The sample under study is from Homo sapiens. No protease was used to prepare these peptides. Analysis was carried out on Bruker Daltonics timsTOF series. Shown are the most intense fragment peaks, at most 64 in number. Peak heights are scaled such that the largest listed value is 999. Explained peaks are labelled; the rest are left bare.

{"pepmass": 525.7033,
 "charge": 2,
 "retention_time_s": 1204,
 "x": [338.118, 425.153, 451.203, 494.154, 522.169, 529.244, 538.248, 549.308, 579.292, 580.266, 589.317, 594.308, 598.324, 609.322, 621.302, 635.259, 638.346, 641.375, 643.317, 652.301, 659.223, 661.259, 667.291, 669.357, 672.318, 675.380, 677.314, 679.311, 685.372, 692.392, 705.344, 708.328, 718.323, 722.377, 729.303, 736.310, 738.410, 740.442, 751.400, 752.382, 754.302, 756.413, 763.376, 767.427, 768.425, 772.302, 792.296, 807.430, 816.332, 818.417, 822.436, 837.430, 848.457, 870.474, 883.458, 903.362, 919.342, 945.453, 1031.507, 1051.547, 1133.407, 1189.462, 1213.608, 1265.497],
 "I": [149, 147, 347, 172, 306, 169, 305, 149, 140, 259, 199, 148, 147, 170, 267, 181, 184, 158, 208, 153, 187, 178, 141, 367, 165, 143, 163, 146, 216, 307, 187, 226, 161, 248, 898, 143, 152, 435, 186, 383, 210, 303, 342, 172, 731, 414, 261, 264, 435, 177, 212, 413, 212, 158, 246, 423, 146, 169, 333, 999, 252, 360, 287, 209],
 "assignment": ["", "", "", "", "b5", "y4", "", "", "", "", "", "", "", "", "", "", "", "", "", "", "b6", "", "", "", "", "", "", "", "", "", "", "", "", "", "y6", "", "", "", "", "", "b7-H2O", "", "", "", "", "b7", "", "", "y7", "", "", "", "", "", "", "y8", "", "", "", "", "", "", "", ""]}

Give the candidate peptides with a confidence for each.
M(+15.99)SSPCHIEM
Posterior probability: 99%

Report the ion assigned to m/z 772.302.
The peak at m/z 772.302 comes from b7, that is, the first 7 residues (MSSPCHI), charge 1+.

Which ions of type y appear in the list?
y4, y6, y7 and y8.

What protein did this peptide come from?
Large ribosomal subunit protein uL22 (RPL17, P18621), residues 140 to 148.

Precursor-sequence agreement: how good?
The calculated value is m/z 525.7063, and the resulting error is -5.7 ppm.